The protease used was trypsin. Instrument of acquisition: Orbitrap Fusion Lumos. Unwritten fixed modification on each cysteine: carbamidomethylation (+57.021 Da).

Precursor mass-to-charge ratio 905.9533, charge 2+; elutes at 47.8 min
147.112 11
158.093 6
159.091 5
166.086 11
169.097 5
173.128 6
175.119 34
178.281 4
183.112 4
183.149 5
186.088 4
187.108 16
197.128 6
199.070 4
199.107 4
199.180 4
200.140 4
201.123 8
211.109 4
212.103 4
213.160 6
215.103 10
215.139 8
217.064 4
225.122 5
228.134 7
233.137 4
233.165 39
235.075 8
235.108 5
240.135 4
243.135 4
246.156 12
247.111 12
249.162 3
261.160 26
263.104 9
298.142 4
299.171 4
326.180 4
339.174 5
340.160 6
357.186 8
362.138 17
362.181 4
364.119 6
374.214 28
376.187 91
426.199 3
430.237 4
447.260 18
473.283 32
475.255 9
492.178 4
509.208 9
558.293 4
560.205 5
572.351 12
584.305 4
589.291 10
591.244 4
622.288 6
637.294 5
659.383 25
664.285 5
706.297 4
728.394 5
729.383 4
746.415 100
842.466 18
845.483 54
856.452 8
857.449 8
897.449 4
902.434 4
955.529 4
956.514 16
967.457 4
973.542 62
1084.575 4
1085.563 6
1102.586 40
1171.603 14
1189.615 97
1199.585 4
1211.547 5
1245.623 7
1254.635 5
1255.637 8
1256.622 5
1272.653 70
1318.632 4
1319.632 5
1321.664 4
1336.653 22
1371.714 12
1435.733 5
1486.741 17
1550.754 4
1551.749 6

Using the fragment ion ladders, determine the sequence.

Since the precursor at m/z 905.9533 has charge 2+, its neutral mass is 1809.892 Da.

Beginning at water plus a proton (19.018), read the y ions from the C-terminus:
y1 175.119: +156.101 = R
y2 246.156: +71.037 = A
y3 374.214: +128.058 = Q
y4 473.283: +99.069 = V
y5 572.351: +99.068 = V
y6 659.383: +87.032 = S
y7 746.415: +87.032 = S
y8 845.483: +99.068 = V
y9 973.542: +128.059 = Q
y10 1102.586: +129.044 = E
y11 1189.615: +87.029 = S
y12 1336.653: +147.038 = M(+15.99)
y13 1435.733: +99.080 = V
y14 1550.754: +115.021 = D
Last y -> MH+ (whole peptide): 260.15 = a mass that would fit F + L/I

b ions, from the N-terminus, starting at a proton (1.007):
b2 261.160: +260.153 = a mass that would fit F + L/I
b3 376.187: +115.027 = D
b4 475.255: +99.068 = V
b5 622.288: +147.033 = M(+15.99)

These singly charged ions give only part of the sequence: [260.153]DVM[Oxidation]SEQVSSVVQAR.

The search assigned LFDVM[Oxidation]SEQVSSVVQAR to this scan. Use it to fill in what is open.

LF accounts for the 260.153 gap (calc. 260.152).
The whole peptide comes to 1809.893 Da, against 1809.892 measured.

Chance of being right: 99%
Fragment ions: y(1)-NH3 (158.09); VS-H2O internal (169.10); y(1) (175.12); VS internal (187.11); QV-CO internal (200.14); DV internal (215.10); M[Oxidation]S-H2O internal (217.06); QV internal (228.13); a(2) (233.17); M[Oxidation]S internal (235.08); FD-CO internal (235.11); y(2) (246.16); VM[Oxidation] internal (247.11); b(2) (261.16); FD internal (263.10); VQA internal (299.17); y(3)-NH3 (357.19); DVM[Oxidation] internal (362.14); M[Oxidation]SE internal (364.12); y(3) (374.21); b(3) (376.19); a(4) (447.26); y(4) (473.28); b(4) (475.26); M[Oxidation]SEQ internal (492.18); FDVM[Oxidation] internal (509.21); b(5)-CH4SO (558.29); y(5) (572.35); b(5) (622.29); y(6) (659.38); y(7)-NH3 (729.38); y(7) (746.42); y(8) (845.48); p-NH3++ (897.45); y(9)-H2O (955.53); y(9)-NH3 (956.51); y(9) (973.54); y(10)-H2O (1084.58); y(10)-NH3 (1085.56); y(10) (1102.59); y(11)-H2O (1171.60); y(11) (1189.62); y(12)-CH4SO (1272.65); y(12)-H2O (1318.63); y(12)-NH3 (1319.63); y(12) (1336.65); y(13)-CH4SO (1371.71); y(13) (1435.73); y(14)-CH4SO (1486.74); y(14) (1550.75); y(14) iso1 (1551.75)